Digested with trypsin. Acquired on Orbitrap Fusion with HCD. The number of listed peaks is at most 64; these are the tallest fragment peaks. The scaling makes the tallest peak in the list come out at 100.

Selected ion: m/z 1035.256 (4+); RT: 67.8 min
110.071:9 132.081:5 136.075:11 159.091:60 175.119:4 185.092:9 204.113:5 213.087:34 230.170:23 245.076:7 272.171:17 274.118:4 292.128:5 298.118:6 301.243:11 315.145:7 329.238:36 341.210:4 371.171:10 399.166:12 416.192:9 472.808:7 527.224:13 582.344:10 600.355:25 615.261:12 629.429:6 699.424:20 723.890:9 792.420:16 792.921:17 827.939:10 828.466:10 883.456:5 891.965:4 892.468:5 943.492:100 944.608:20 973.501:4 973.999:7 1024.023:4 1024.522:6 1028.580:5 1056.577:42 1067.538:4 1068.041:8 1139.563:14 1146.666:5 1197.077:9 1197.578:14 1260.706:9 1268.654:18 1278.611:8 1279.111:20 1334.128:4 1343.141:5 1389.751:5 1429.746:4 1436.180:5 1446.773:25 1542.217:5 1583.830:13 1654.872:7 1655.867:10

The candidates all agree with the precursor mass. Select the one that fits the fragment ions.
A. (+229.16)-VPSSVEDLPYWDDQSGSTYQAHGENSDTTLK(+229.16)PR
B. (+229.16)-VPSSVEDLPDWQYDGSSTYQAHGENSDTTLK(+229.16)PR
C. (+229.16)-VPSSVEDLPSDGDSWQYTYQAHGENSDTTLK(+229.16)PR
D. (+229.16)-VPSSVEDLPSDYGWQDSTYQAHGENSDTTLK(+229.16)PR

B
Count of matched b and y ions: 25 for A, 28 for B, 23 for C and 24 for D.

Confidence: high, 99%
Marked peaks:
  110.071 imm. H
  136.075 imm. Y
  159.091 imm. W
  175.119 y1
  185.092 int. PS
  213.087 int. PD
  230.170 intact tag
  245.076 int. ED
  272.171 y2
  292.128 int. QY
  301.243 a1
  315.145 int. WQ
  329.238 b1
  399.166 int. PDW
  472.808 y6^2
  527.224 int. PDWQ
  582.344 b4-18
  600.355 b4
  615.261 int. PSSVED
  629.429 y3
  699.424 b5
  723.890 y11^2
  792.420 y12^2
  792.921 y12^2 13C
  827.939 y13^2
  828.466 b6
  883.456 y14-17^2
  891.965 y14^2
  892.468 y14^2 13C
  943.492 b7
  944.608 y6
  973.501 y15^2
  973.999 y15^2 13C
  1024.023 y16^2
  1024.522 y16^2 13C
  1028.580 a8
  1056.577 b8
  1067.538 y17^2
  1068.041 y17^2 13C
  1139.563 y19^2
  1146.666 y8
  1197.077 y20^2
  1197.578 y20^2 13C
  1260.706 y9
  1268.654 b10
  1278.611 y21^2
  1279.111 y21^2 13C
  1334.128 y22-17^2
  1389.751 y10
  1429.746 y11-17
  1446.773 y11
  1583.830 y12
  1654.872 y13
  1655.867 y13 13C